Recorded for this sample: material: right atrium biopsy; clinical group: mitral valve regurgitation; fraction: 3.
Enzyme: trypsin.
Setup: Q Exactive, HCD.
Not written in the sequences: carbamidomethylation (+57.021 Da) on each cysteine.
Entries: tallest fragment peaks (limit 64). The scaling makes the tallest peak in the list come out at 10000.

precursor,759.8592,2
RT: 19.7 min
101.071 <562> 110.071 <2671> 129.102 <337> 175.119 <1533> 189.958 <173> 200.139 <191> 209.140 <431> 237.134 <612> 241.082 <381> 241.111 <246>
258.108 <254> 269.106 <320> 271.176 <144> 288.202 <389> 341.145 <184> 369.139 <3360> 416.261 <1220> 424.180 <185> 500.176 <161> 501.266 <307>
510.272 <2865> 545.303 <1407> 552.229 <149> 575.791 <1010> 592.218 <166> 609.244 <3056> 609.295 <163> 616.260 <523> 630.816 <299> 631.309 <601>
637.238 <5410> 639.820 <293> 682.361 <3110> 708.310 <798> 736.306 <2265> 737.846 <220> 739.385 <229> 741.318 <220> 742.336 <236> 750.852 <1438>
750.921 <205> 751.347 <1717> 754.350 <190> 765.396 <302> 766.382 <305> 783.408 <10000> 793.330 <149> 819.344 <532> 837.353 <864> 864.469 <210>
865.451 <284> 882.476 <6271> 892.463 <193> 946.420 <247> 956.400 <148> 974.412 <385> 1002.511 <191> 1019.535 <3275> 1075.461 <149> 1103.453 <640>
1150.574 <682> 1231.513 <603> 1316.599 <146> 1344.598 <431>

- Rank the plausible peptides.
  1) (pyro)-QEQMHVTHEQIR: 99%

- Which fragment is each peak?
    783.408 y6
  882.476 y7
  637.238 b5
  369.139 b3
  1019.535 y8
  682.361 y5
  609.244 a5
  510.272 y8++
  110.071 Imm-H
  736.306 b6
  751.347 p-NH3++
  175.119 y1
  750.852 p-H2O++
  545.303 y4
  416.261 y3
  575.791 y9++
  837.353 b7
  708.310 a6
  1150.574 y9
  1103.453 b9
  237.134 int(HV)
  1231.513 b10
  631.309 y10-NH3++
  101.071 Imm-Q
  819.344 b7-H2O
  616.260 b10++
  1344.598 b11
  209.140 int(HV-CO)
  288.202 y2
  974.412 b8
  241.082 b2
  269.106 int(MH)
  501.266 y8-H2O++
  766.382 y6-NH3
  765.396 y6-H2O
  630.816 y10-H2O++
  639.820 y10++
  865.451 y7-NH3
  258.108 int(EQ)
  946.420 a8
  241.111 int(MH-CO)
  864.469 y7-H2O
  1002.511 y8-NH3
  341.145 a3
  500.176 b4
  552.229 b9++
  1075.461 a9
  956.400 b8-H2O
  1316.599 a11
  271.176 y2-NH3

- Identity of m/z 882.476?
  The peak at m/z 882.476 comes from y7, that is, the last 7 residues (VTHEQIR), charge 1+.

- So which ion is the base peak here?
  Identity of m/z 783.408: y6 - the last 6 residues (THEQIR), charge 1+.